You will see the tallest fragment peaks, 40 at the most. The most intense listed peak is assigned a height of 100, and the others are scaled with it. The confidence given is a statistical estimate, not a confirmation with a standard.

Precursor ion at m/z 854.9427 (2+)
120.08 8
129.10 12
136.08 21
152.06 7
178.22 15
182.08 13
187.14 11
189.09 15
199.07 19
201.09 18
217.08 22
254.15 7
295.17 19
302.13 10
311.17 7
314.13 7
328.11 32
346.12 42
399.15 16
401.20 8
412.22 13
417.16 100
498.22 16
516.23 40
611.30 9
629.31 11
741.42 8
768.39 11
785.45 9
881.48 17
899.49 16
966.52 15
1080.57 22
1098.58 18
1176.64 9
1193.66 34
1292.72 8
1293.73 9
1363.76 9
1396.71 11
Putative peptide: DTEAVLNGKGLGTGTLY
Reliability: 0.99
Precursor error: +1.7 ppm | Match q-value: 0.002 | Order taken from the database: D1-T2, G8-L11, G12-T15
Peak annotations:
- b(4), 417.16
- b(3), 346.12
- b(5), 516.23
- y(12), 1193.66
- b(3)-18, 328.11
- y(11), 1080.57
- b(2), 217.08
- Y immonium, 136.08
- b(2)-18, 199.07
- y(2), 295.17
- b(11), 1098.58
- int EA, 201.09
- b(4)-18, 399.15
- b(5)-18, 498.22
- y(10), 966.52
- a(2), 189.09
- y(1), 182.08
- b(15)-18, 1396.71
- b(6), 629.31
- int TEA, 302.13
- y(13) isotope, 1293.73
- y(14), 1363.76
- y(6), 611.30
- int TEAV, 401.20
- y(13), 1292.72

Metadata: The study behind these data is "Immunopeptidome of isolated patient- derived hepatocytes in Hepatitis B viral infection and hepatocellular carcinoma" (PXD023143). Organism: Homo sapiens. The sample: extract: HLA-I bound peptides (immunoprecipitation). The peptides under study were measured in the absence of a protease digestion step. The peptide ions were fragmented by HCD; the mass spectrometer was Orbitrap Fusion Lumos.